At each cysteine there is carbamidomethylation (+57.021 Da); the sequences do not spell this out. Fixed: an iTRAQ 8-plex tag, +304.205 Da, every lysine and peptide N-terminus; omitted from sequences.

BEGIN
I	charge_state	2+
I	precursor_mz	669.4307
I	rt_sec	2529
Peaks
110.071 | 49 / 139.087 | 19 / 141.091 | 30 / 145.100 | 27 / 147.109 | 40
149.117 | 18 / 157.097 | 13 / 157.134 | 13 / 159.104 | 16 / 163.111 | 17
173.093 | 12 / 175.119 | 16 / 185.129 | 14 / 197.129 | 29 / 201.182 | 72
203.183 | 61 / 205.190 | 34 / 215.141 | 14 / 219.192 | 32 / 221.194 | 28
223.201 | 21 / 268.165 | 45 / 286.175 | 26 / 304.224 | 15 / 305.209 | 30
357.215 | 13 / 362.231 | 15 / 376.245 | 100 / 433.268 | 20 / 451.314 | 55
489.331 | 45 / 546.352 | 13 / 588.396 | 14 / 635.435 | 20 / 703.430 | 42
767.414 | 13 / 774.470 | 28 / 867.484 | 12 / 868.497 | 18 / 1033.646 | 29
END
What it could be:
  ALVDALK [likely]
  AIVDAIK [long shot]
Fragment annotation, taking the likeliest candidate:
m/z 451.314: y_1 +K
m/z 635.435: y_3 +AL
m/z 376.245: b_1 +A
m/z 489.331: b_2 +L
m/z 588.396: b_3 +V
m/z 703.430: b_4 +D
m/z 774.470: b_5 +A
m/z 305.209: whole tag

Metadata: Sample from Capra hircus. Sample details: strain: Anhui white goat; material: ovary; itraq mix: prepubertal and pubertal ovaries. The proteins underwent trypsin digestion. MS/MS acquired on Q Exactive HF.